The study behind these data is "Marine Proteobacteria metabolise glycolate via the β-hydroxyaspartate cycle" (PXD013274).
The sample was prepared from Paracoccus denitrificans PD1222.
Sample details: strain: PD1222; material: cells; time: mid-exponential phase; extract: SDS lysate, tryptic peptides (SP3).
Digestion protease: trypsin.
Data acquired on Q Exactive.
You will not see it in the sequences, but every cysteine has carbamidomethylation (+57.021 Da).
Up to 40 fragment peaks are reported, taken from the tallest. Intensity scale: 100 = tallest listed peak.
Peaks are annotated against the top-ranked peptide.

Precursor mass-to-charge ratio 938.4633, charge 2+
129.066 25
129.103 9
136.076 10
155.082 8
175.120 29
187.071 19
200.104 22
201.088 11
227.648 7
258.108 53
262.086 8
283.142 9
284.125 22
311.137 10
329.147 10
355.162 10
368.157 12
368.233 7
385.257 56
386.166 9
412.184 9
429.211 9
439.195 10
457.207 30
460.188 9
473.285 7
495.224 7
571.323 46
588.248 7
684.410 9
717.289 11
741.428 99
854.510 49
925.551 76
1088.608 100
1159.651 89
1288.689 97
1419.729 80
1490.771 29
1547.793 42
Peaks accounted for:
129.066,b2+
136.076,imm Y
175.120,y1+
187.071,internal GE
200.104,internal AGA
201.088,internal EA
258.108,b3+
284.125,internal GEP
311.137,b4-H2O+
329.147,b4+
368.157,b5-H2O+
368.233,y3-NH3+
385.257,y3+
386.166,b5+
429.211,a6+
439.195,b6-H2O+
457.207,b6+
571.323,y5+
588.248,b7+
684.410,y6+
717.289,b8+
741.428,y7+
854.510,y8+
925.551,y9+
1088.608,y10+
1159.651,y11+
1288.689,y12+
1419.729,y13+
1490.771,y14+
1547.793,y15+
ID: AGEAGAMEAYALGLGEPLR
Assignment confidence: confident
Formula: C81H130N22O27S
Theoretical neutral mass: 1874.9196 Da
Bonds covered: 15 of 18
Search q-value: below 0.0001
From protein: GTPase Der (der, A1B4S0)
Residues: 125-143
Taxon: Paracoccus denitrificans
Precursor neutral mass: 1874.912 Da